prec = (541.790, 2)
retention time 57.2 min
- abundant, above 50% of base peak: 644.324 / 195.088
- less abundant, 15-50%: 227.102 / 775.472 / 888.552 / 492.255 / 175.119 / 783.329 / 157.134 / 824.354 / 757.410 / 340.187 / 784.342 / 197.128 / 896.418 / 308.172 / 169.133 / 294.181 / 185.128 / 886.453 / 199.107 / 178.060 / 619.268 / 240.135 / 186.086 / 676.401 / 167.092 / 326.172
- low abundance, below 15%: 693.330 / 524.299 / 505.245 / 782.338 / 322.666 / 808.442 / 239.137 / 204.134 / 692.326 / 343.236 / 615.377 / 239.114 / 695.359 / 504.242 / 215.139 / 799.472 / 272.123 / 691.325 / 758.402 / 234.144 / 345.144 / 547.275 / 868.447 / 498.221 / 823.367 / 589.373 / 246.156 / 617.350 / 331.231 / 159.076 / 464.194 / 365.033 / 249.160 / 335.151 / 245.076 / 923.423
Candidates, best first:
* VPELPPSTDK, probability 99%
Modified residues: none | Formula: C48H79N11O17 | Calculated mass: 1081.5655 Da | Share of listed intensity explained: 26% | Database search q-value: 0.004 | Protein: Cytochrome c peroxidase (cpx, O66533) | Location: 340-349 | Organism: Aquifex aeolicus | Specificity: one end was not made by the enzyme | Order not fixed by the main ion series: P6-K10
Matched peaks: 644.324 y6, 492.255 y9++, 757.410 y7, 340.187 int PEL, 197.128 b2, 169.133 a2, 886.453 y8, 326.172 b3, 322.666 y6++, 547.275 y5, 868.447 y8-H2O, 498.221 int PPSTD

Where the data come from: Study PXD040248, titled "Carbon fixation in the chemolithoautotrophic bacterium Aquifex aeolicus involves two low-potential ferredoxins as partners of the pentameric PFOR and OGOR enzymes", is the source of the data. Species of origin: Aquifex aeolicus. Experimental condition: strain: VF5; material: cells; medium: SME mineral medium with thiosulfate under H2/CO2; time: late exponential phase; extract: total protein extract (5% SDS), S-Trap digestion. Cleavage enzyme: trypsin. Acquisition details: instrument Q Exactive, fragmentation HCD.